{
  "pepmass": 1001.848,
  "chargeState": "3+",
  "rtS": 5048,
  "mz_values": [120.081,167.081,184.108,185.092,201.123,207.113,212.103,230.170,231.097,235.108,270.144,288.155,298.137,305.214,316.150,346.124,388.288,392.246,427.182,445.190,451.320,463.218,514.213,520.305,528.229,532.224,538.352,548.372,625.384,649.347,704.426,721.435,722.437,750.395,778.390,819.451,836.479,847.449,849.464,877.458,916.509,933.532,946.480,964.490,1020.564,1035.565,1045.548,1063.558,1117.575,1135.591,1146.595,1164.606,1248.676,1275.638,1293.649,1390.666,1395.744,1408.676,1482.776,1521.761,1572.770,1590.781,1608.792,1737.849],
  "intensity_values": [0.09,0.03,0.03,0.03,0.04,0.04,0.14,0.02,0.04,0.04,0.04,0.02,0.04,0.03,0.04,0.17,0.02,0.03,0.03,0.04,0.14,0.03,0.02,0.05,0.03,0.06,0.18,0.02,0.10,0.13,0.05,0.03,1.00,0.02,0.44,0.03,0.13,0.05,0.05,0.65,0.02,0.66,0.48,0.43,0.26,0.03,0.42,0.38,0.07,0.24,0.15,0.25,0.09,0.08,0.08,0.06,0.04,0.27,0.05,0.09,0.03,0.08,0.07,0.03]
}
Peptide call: (tmtpro)-SQEEVSVTEDISFLDSPNPSSK(tmtpro) (high, 99%)
Molecular formula: C117[13C]14H209N27[15N]4O48
Matched intensity: 96%
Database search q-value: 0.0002
Neutral mass: 3002.522 Da
Interpreted peaks: {"722.437": "y4", "933.532": "y6", "877.458": "b5", "946.480": "b6-H2O", "778.390": "b4", "964.490": "b6", "1045.548": "b7-H2O", "1063.558": "b7", "1408.676": "b10", "1020.564": "y7", "1164.606": "b8", "1135.591": "y8", "538.352": "y2", "346.124": "int(TED)", "1146.595": "b8-H2O", "212.103": "int(PN)", "451.320": "y1", "649.347": "b3", "836.479": "y5", "625.384": "y3", "1248.676": "y9", "120.081": "imm F", "1521.761": "b11", "1590.781": "b12-H2O", "1293.649": "b9", "1275.638": "b9-H2O", "1608.792": "b12", "1117.575": "y8-H2O", "1390.666": "b10-H2O", "849.464": "a5", "704.426": "y4-H2O", "520.305": "b2", "1482.776": "y11", "270.144": "int(SVT-H2O)", "201.123": "int(VT)", "1395.744": "y10", "316.150": "int(EVS)", "231.097": "int(TE)", "207.113": "int(SF-CO)", "235.108": "int(SF)", "445.190": "int(EEVS)", "463.218": "int(DISF)", "184.108": "int(PN-CO)", "1737.849": "b13-H2O", "1035.565": "a7", "185.092": "int(SP)", "305.214": "tag ion", "392.246": "b1", "167.081": "int(SP-H2O)", "819.451": "y5-NH3", "750.395": "a4", "916.509": "y6-NH3", "288.155": "int(SVT)"}

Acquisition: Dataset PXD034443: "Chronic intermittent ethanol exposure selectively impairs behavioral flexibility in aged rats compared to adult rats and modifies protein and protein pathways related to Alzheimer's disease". The sample was obtained from Rattus norvegicus. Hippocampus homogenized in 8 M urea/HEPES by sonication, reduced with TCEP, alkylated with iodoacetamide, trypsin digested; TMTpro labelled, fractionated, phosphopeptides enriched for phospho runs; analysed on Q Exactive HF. Cleavage enzyme: trypsin. The experiment used Q Exactive HF as its mass spectrometer.